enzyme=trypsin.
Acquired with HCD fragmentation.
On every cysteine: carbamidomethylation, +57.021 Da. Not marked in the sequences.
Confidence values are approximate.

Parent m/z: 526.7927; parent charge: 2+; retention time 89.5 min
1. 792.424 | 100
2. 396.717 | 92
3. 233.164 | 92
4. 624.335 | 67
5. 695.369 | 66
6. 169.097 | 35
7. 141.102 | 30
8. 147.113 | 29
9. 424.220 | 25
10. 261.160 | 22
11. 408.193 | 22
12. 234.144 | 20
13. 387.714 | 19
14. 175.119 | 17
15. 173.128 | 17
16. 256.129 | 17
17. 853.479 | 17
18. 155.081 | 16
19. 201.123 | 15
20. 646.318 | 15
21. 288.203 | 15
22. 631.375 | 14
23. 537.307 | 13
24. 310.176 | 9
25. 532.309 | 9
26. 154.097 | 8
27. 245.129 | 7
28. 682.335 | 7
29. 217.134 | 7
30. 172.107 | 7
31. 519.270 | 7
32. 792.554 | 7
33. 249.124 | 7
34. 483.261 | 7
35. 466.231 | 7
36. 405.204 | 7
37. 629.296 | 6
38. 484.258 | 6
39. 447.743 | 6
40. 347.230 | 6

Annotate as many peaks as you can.
792.424: y7
396.717: y7^2
233.164: a2
624.335: y5
695.369: y6
169.097: int. PA
141.102: int. PA-CO
147.113: y1
424.220: y3
261.160: b2
387.714: y7-H2O^2
173.128: int. SL-CO
256.129: int. PAS
201.123: int. SL
646.318: int. PASLNY
537.307: y4
310.176: y2

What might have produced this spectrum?
FLPASLNYK
Reliability: firm

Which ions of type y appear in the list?
y1, y2, y3, y4, y5, y6 and y7.